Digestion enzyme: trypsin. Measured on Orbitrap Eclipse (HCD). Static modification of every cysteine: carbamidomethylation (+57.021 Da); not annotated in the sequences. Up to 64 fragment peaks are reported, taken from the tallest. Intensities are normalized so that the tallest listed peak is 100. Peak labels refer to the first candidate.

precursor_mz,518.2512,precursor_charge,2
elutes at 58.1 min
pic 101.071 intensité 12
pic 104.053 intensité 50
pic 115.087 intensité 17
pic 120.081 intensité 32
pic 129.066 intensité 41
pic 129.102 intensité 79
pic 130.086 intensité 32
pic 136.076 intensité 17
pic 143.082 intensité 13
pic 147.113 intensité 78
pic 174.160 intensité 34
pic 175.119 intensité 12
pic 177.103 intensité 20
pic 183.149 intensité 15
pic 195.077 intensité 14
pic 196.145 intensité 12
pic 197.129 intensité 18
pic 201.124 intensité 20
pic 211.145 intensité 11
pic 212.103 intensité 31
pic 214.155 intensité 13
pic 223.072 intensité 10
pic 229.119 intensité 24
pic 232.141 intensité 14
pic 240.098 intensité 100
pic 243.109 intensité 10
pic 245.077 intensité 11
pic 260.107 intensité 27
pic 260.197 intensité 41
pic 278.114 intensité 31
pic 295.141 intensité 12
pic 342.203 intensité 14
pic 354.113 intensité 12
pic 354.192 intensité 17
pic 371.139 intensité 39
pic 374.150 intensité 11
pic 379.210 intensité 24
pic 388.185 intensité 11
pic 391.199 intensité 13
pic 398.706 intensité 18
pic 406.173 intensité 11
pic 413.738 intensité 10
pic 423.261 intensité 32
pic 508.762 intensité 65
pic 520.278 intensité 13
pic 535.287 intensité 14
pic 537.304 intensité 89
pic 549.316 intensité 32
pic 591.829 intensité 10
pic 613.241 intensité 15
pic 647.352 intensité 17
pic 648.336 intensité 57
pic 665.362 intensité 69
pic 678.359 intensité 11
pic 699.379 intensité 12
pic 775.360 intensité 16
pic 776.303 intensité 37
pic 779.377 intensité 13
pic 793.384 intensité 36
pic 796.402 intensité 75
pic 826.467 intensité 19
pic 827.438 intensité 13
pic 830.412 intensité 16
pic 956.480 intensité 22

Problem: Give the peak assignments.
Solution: [(101.071, "immonium Q"), (104.053, "immonium M"), (129.102, "y1-H2O+"), (130.086, "y1-NH3+"), (136.076, "immonium Y"), (147.113, "y1+"), (212.103, "a2+"), (223.072, "b2-NH3+"), (240.098, "b2+"), (243.109, "int QN"), (260.107, "int QM"), (260.197, "y2+"), (278.114, "int NY"), (354.113, "b3-NH3+"), (371.139, "b3+"), (374.150, "int MQN"), (391.199, "int NYL"), (398.706, "y6++"), (406.173, "int QNY"), (423.261, "y3+"), (520.278, "y4-NH3+"), (537.304, "y4+"), (613.241, "b5+"), (648.336, "y5-NH3+"), (665.362, "y5+"), (776.303, "b6+"), (779.377, "y6-NH3+"), (796.402, "y6+")]

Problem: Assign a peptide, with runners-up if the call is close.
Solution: [-17.0265]-QQMQNYLK
Assignment confidence: near certain